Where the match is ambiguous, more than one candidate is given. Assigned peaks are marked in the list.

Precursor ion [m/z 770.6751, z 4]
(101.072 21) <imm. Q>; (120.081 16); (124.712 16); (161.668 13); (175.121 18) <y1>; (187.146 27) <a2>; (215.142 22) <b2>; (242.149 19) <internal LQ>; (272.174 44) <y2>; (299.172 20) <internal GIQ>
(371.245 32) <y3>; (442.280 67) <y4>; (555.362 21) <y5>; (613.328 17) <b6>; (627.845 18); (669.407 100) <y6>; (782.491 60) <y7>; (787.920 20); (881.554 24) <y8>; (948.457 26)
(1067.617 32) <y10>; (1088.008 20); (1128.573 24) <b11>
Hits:
1. TLAQAQALDDTLQTMGIQLDAVINIAVPR (0.90)
Modified residues: none; Elemental formula: C133H227N37O44S; Theoretical neutral mass: 3078.6383 Da; Precursor mass error: +10.7 ppm; Matched intensity: 81%; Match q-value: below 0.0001; Source protein: Adenylate kinase (adk, A0A1M6DJV5); Measured neutral mass: 3078.671 Da

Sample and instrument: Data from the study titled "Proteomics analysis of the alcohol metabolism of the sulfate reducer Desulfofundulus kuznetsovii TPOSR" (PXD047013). Organism: Desulfofundulus sp. TPOSR. Sample details: strain: TPOSR (DSM 110707); genome: GCF_011393055.1; material: cells; treatment: lactate (20 mM) as electron donor; time: mid-exponential phase. The protein sample was treated with trypsin for digestion. How were the spectra acquired? On Orbitrap Exploris 480, using HCD.